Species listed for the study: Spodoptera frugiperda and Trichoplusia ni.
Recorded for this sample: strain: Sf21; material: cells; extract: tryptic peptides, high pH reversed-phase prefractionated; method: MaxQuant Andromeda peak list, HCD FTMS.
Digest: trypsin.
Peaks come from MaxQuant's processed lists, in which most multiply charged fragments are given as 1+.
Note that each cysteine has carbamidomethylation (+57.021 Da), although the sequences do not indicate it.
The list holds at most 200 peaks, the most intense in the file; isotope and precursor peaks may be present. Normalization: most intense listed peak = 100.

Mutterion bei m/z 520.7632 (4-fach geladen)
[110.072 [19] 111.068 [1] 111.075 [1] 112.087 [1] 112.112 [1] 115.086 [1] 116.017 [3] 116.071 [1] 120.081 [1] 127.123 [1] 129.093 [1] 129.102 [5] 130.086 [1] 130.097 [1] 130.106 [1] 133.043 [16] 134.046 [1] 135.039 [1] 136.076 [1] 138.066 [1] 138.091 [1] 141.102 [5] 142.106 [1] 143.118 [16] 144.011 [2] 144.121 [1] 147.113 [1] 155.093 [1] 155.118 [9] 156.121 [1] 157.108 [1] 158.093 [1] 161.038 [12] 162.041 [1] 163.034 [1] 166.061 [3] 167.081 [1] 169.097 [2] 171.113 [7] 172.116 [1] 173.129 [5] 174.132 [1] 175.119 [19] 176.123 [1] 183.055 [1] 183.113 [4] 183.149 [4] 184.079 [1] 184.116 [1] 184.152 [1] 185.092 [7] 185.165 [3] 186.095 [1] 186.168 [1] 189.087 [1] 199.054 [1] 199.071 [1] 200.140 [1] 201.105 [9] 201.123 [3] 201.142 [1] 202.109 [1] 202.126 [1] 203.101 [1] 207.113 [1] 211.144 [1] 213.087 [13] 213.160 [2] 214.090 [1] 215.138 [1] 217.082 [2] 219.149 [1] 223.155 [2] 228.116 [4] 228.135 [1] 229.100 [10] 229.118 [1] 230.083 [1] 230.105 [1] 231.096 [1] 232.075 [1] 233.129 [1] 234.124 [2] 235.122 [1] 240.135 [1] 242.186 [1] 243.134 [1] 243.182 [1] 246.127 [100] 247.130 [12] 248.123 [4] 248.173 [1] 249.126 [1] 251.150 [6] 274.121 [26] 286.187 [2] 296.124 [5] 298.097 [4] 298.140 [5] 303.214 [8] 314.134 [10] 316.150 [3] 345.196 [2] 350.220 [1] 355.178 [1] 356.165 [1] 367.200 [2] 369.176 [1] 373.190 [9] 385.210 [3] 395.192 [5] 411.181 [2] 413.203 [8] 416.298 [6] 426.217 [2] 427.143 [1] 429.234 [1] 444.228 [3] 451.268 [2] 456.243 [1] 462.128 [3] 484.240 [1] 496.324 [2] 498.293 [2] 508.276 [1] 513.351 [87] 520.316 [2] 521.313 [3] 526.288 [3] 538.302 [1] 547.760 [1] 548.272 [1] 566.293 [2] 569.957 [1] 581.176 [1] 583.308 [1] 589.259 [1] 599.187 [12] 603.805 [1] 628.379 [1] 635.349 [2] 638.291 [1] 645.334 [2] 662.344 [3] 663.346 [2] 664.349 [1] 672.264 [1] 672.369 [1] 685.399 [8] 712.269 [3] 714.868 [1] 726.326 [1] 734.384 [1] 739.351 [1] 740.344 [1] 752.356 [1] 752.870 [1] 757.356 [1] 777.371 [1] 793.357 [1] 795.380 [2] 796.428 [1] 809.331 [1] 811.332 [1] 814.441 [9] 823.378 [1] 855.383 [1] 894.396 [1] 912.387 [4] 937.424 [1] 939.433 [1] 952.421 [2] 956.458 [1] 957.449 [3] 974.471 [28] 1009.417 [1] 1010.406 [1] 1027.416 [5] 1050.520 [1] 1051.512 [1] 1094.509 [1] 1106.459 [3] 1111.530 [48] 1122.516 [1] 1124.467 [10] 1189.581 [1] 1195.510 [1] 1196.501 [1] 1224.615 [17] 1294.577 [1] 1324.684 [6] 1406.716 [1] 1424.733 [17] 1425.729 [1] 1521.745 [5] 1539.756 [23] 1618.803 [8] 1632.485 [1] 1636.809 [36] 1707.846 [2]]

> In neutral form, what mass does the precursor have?
It is 2079.024 Da, since (m/z − 1.00728) × 4 gives that value.

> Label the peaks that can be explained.
110.07 [imm(H)], 111.08 [imm(H) M+1], 112.09 [imm(R-NH3)], 133.04 [a1], 134.05 [a1 M+1], 141.10 [int(AP-CO)], 142.11 [int(AP-CO) M+1], 143.12 [int(VA-CO)], 144.12 [int(VA-CO) M+1], 157.11 [y1-H2O], 158.09 [y1-NH3], 169.10 [int(AP)], 171.11 [int(VA)], 172.12 [int(VA) M+1], 173.13 [int(TV-CO)], 174.13 [int(TV-CO) M+1], 175.12 [y1], 176.12 [y1 M+1], 183.11 [int(TV-H2O)], 183.15 [int(PI-CO)], 184.12 [int(TV-H2O) M+1], 184.15 [int(PI-CO) M+1], 185.09 [int(PD-CO)], 185.17 [int(IV-CO)], 186.10 [int(PD-CO) M+1], 186.17 [int(IV-CO) M+1], 189.09 [int(DT-CO)], 199.07 [int(DT-H2O)], 200.14 [y3-NH3²⁺], 201.12 [int(TV)], 202.13 [int(TV) M+1], 211.14 [int(PI)], 213.09 [int(PD)], 213.16 [int(IV)], 214.09 [int(PD) M+1], 217.08 [int(DT)], 223.16 [int(IH-CO)], 242.19 [int(IK)], 246.13 [a2], 247.13 [a2 M+1], 251.15 [int(IH)], 274.12 [b2], 286.19 [y2-NH3], 296.12 [int(PDT-H2O)], 298.10 [int(HC)], 298.14 [int(DTV-H2O)], 303.21 [y2], 314.13 [int(PDT)], 316.15 [int(DTV)], 345.20 [a3], 350.22 [int(VIH)], 355.18 [b3-H2O], 373.19 [b3], 411.18 [int(IHC)], 413.20 [int(PDTV)], 416.30 [y3], 426.22 [b4-H2O], 429.23 [int(DTVI)], 444.23 [b4], 451.27 [int(TVIH)], 462.13 [int(CEGD)], 496.32 [y4-NH3], 513.35 [y4], 526.29 [int(PDTVI)], 547.76 [y9-NH3²⁺], 569.96 [y15³⁺], 603.81 [y10-H2O²⁺], 628.38 [y5], 638.29 [b6-H2O], 662.34 [y11²⁺], 663.35 [int(PDTVIH)], 664.35 [int(PDTVIH) M+1], 685.40 [y6], 757.36 [b7], 796.43 [y7-H2O], 814.44 [y7], 956.46 [y8-H2O], 957.45 [y8-NH3], 974.47 [y8], 1094.51 [y9-NH3], 1111.53 [y9], 1224.62 [y10], 1406.72 [y12-H2O], 1424.73 [y12], 1425.73 [y12 M+1], 1521.75 [y13-H2O], 1539.76 [y13], 1618.80 [y14-H2O], 1636.81 [y14], 1707.85 [y15]

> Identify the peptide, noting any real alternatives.
CIVAPDTVIHCEGDPIKR, 99%